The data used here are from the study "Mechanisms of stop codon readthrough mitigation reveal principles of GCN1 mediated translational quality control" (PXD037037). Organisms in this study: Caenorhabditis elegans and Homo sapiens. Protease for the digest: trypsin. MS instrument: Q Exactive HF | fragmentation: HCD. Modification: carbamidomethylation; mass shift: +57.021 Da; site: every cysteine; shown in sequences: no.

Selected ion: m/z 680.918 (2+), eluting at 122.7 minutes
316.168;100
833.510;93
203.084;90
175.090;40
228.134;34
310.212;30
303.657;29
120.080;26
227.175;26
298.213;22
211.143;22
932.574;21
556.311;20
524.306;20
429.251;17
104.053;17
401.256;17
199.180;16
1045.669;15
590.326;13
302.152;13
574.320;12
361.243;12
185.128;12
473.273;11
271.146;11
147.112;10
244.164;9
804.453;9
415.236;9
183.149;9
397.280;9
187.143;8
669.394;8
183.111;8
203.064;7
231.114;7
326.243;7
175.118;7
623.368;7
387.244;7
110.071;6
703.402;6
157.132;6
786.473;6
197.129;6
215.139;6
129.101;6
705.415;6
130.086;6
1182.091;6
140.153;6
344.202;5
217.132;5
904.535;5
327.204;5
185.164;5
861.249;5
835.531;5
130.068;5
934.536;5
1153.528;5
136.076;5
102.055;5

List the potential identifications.
MALLVPLVYTIK, confident

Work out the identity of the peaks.
y(1) +K: 147.112
y(3) +TI: 361.243
y(4) +Y: 524.306
y(5) +V: 623.368
y(7) +PL: 833.510
y(8) +V: 932.574
y(9) +L: 1045.669
b(2) +MA: 203.084
b(3) +L: 316.168
b(4) +L: 429.251
y(1)-H2O: 129.101
y(1)-NH3: 130.086
a(2): 175.090
a(4): 401.256
internal AL-CO: 157.132
internal PL-CO: 183.149
internal AL: 185.128
internal TI-CO: 187.143
internal VP: 197.129
internal LL-CO: 199.180
internal PL: 211.143
internal TI: 215.139
internal LL: 227.175
internal ALL: 298.213
internal LVP: 310.212
internal LLV: 326.243
internal ALLV: 397.280
internal PLVY: 473.273
internal PLVYT: 574.320
Imm-M: 104.053
Imm-Y: 136.076

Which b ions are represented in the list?
b2, b3 and b4.

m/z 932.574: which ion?
The identity of the m/z 932.574 peak is y(8): the last 8 residues (VPLVYTIK), charge 1+.